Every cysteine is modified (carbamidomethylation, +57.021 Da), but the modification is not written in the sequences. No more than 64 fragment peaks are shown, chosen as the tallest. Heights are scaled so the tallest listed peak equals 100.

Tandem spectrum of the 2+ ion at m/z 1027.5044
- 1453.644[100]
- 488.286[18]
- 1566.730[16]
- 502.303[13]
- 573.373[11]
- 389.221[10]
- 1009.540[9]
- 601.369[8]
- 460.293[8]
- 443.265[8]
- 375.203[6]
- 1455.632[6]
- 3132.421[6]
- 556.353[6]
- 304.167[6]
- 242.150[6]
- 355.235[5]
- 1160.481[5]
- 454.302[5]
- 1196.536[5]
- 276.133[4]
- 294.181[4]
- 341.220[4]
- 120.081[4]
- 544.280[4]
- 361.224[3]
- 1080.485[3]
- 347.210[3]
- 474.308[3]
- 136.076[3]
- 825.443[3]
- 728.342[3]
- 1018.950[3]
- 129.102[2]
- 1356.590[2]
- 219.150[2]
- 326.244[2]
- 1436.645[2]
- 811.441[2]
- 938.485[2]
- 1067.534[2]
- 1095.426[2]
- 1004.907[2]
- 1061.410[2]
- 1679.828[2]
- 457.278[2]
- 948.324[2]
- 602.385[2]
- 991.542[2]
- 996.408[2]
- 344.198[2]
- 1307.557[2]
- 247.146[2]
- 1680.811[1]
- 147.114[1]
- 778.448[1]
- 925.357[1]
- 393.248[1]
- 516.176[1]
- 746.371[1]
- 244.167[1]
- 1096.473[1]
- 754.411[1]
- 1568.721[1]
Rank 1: VFGALLPCEECSGQLVFK
ID confidence: 0.99
PTMs: only the fixed ones | Formula: C92H144N22O27S2 | Calculated monoisotopic mass: 2053.0013 Da | Intensity explained: 66% | Bond coverage: 12 of 17 | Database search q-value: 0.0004 | Protein: Poly [ADP-ribose] polymerase 1 (PARP1, P09874) | Residues: 288-305 | Neutral mass: 2052.994 Da | Specificity: one end was not made by the enzyme | Residues whose order the peaks leave open: V1-F2, C8-E9, S12-L15
Annotation:
mz,ion
147.114,y1
294.181,y2
393.248,y3
778.448,y7
938.485,y8
1067.534,y9
1356.590,y11
1453.644,y12
1566.730,y13
1679.828,y14
247.146,b2
304.167,b3
375.203,b4
488.286,b5
601.369,b6
129.102,y1-18
1436.645,y12-17
219.150,a2
347.210,a4
460.293,a5
573.373,a6
242.150,QL internal
276.133,FGA internal
341.220,QLV internal
355.235,GALL internal
389.221,FGAL internal
516.176,PCEE internal
120.081,immonium F

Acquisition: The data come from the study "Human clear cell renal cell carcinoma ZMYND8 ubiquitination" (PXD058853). The sample under study is from Homo sapiens. The sample: strain: HEK293T; material: cell lysate immunoprecipitate; genotype: overexpression of tagged ZMYND8, ubiquitin and SPOP. The proteins underwent trypsin digestion. The mass spectrometer used for acquisition was LTQ Orbitrap Elite. Note that fragments of known charge are reported as if singly charged.